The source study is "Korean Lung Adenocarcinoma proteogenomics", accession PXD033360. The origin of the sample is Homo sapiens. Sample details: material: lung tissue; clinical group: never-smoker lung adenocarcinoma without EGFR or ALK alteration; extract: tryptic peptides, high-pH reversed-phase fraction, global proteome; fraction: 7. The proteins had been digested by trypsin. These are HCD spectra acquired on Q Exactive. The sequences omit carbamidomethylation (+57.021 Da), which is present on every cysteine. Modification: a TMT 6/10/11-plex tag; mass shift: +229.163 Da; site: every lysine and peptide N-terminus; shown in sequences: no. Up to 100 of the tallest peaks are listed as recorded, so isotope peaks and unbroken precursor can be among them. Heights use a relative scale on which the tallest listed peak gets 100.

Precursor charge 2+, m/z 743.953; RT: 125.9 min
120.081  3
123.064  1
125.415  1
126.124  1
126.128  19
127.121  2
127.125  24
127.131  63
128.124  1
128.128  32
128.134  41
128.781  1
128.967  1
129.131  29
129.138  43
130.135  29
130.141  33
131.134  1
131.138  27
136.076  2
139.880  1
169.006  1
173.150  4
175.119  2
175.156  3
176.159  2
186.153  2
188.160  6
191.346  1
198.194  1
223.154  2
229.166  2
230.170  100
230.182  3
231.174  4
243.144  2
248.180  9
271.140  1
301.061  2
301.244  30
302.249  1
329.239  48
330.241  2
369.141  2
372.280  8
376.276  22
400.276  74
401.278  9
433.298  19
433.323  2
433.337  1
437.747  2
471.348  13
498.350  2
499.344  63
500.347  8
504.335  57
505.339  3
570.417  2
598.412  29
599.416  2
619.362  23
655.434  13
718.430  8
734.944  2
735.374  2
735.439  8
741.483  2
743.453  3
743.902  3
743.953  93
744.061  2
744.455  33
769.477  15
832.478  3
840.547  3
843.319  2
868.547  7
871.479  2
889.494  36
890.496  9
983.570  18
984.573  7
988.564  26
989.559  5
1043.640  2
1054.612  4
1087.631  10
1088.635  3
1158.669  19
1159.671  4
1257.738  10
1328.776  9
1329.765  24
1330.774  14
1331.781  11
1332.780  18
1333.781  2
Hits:
* VAVVGNVDAGK, firm
Mods: only the fixed ones
Elemental formula: C60[13C]8H117N15[15N]2O19
Calculated monoisotopic mass: 1485.8921 Da
Intensity explained: 88%
Bond coverage: 10 of 10
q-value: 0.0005
Source protein: GTP-binding protein 1 (GTPBP1, O00178)
Position in protein: 163-173
Species: Homo sapiens
Precursor neutral mass: 1485.891 Da
Peak annotations:
m/z 376.28: y1
m/z 433.30: y2
m/z 504.34: y3
m/z 619.36: y4
m/z 718.43: y5
m/z 832.48: y6
m/z 889.49: y7
m/z 988.56: y8
m/z 1087.63: y9
m/z 1158.67: y10
m/z 329.24: b1
m/z 400.28: b2
m/z 499.34: b3
m/z 598.41: b4
m/z 655.43: b5
m/z 769.48: b6
m/z 868.55: b7
m/z 983.57: b8
m/z 1054.61: b9
m/z 871.48: y7-H2O
m/z 301.24: a1
m/z 372.28: a2
m/z 471.35: a3
m/z 570.42: a4
m/z 741.48: a6
m/z 840.55: a7
m/z 734.94: p-H2O++
m/z 735.44: p-NH3++
m/z 743.95: p++
m/z 271.14: internal-VGN
m/z 230.17: tag ion
m/z 126.12: reporter ion
m/z 126.13: reporter ion
m/z 127.12: reporter ion
m/z 127.13: reporter ion
m/z 127.13: reporter ion
m/z 128.12: reporter ion
m/z 128.13: reporter ion
m/z 128.13: reporter ion
m/z 129.13: reporter ion
m/z 129.14: reporter ion
m/z 130.14: reporter ion
m/z 130.14: reporter ion
m/z 131.13: reporter ion
m/z 131.14: reporter ion
m/z 231.17: tag ion M+1
m/z 302.25: a1 M+1
m/z 330.24: b1 M+1
m/z 401.28: b2 M+1
m/z 500.35: b3 M+1
m/z 505.34: y3 M+1
m/z 599.42: b4 M+1
m/z 744.46: p++ M+1
m/z 890.50: y7 M+1
m/z 984.57: b8 M+1
m/z 989.56: y8 M+1
m/z 1088.64: y9 M+1
m/z 1159.67: y10 M+1